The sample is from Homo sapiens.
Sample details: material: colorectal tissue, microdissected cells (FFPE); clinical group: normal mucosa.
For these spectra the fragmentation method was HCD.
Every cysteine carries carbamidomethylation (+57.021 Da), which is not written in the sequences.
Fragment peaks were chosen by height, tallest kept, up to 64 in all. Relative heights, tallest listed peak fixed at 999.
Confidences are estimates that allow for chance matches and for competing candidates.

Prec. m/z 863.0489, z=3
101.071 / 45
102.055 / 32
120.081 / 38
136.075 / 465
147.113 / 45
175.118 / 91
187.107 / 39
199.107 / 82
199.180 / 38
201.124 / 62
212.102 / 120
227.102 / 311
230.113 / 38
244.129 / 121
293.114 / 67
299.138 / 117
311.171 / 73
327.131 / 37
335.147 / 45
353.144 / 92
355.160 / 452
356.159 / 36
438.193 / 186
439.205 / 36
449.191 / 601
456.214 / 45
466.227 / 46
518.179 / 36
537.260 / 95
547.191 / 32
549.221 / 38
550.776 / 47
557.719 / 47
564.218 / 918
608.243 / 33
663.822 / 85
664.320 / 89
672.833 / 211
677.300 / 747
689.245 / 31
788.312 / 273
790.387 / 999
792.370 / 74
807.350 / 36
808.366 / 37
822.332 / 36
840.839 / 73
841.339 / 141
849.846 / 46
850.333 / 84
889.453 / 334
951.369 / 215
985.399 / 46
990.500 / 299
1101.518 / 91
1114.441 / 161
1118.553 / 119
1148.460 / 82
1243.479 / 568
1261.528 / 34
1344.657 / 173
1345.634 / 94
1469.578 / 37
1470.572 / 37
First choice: GCYHNGVYYEPEQTVLIDNCR [0.99]
Precursor error: -0.7 ppm; Intensity explained: 85%; Cleavages seen: 15 of 20; Source protein: IgGFc-binding protein (FCGBP, Q9Y6R7); Taxon: Homo sapiens
Fragment annotation: 790.387: y6; 564.218: y4; 677.300: y5; 449.191: y3; 1243.479: b10; 136.075: imm. Y; 355.160: internal PEQ; 889.453: y7; 227.102: internal EP; 990.500: y8; 788.312: b7; 951.369: b8; 672.833: y11^2; 1344.657: y11; 1114.441: b9; 841.339: b14-NH3^2; 212.102: internal QT-H2O; 1118.553: y9; 299.138: internal YY-CO; 1101.518: y9-NH3; 175.118: y1; 664.320: y11-NH3^2; 663.822: y11-H2O^2; 199.107: internal EP-CO; 840.839: b14-H2O^2; 293.114: internal YE; 201.124: internal TV; 550.776: y9-H2O^2; 557.719: b9^2; 849.846: b14^2; 101.071: imm. Q; 335.147: y2; 230.113: internal QT; 1470.572: b12+i; 1469.578: b12; 327.131: internal YY; 518.179: b4; 547.191: y4-NH3; 102.055: imm. E; 689.245: b6